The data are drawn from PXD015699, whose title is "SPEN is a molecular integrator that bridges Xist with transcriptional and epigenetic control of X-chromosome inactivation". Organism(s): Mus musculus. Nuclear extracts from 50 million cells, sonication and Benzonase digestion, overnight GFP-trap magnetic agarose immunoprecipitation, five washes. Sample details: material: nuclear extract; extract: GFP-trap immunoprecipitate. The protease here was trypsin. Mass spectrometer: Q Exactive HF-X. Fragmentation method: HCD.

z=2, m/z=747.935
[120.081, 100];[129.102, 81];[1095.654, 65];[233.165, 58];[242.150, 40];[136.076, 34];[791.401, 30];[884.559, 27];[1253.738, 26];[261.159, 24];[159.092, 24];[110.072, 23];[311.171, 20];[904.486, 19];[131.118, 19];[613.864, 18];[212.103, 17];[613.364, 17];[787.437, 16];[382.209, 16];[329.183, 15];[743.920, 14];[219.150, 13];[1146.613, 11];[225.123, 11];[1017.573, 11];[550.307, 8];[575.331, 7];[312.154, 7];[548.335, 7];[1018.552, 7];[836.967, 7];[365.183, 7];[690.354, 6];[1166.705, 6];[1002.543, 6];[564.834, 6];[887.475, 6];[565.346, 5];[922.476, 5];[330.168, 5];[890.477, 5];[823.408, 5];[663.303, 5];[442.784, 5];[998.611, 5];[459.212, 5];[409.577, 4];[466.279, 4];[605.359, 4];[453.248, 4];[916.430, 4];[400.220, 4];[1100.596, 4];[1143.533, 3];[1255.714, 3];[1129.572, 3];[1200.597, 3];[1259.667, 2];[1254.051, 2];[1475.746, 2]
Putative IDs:
- LQSAPNPTALLTLR | 90%
PTMs: none; Intensity explained: 32%; Bond coverage: 5 of 13; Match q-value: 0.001; Residues whose order the peaks leave open: L1-Q2, P7-R14
Fragment ions:
* 225.123 = b2-NH3
* 242.150 = b2
* 311.171 = b3-H2O
* 312.154 = b3-NH3
* 329.183 = b3
* 382.209 = b4-H2O
* 400.220 = b4
* 442.784 = y8 2+
* 548.335 = y10 2+
* 575.331 = y11-NH3 2+
* 690.354 = b7-H2O
* 791.401 = b8-H2O
* 884.559 = y8
* 998.611 = y9
* 1095.654 = y10
* 1166.705 = y11
* 1253.738 = y12